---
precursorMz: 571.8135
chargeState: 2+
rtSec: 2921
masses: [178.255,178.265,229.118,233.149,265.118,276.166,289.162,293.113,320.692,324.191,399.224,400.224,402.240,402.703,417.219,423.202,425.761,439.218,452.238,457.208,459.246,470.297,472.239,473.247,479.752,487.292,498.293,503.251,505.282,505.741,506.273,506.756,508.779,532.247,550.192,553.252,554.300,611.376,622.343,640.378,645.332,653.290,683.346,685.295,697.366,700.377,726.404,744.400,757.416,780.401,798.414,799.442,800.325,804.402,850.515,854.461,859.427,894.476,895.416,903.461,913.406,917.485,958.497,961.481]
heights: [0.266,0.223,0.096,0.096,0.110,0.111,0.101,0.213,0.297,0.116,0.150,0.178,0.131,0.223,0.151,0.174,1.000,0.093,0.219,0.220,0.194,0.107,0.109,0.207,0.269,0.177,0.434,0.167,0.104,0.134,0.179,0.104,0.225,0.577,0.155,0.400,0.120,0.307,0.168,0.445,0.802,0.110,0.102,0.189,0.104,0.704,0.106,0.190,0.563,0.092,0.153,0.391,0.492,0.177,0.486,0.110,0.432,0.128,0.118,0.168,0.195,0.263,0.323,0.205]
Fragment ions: y2+ = 289.162; y3+ = 417.219; y4+ = 532.247; y5+ = 645.332; y6+ = 744.400; y7+ = 859.427; y8+ = 958.497; y8++ = 479.752; b4+ = 399.224; b5+ = 498.293; b6+ = 611.376; b7+ = 726.404; b8+ = 854.461; a5+ = 470.297
Sequence: AIVDVIDQNR, probability 0.99
Modified residues: none
Calculated monoisotopic mass: 1141.6091 Da
Error: +2.9 ppm
Intensity explained: 26%
Backbone bonds with an ion: 7 of 9
Protein: Large ribosomal subunit protein eL14 (RPL14, P50914)
Protein's organism: Homo sapiens
Precursor neutral mass: 1141.612 Da

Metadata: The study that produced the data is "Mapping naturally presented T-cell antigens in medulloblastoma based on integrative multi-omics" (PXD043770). Sample: Homo sapiens. Conditions of this sample: material: brain tumor tissue; clinical group: medulloblastoma; extract: HLA class I immunoprecipitation (W6/32). The peptides went into the measurement without being digested by a protease. Instrument: Orbitrap Fusion Lumos; fragmentation: CID.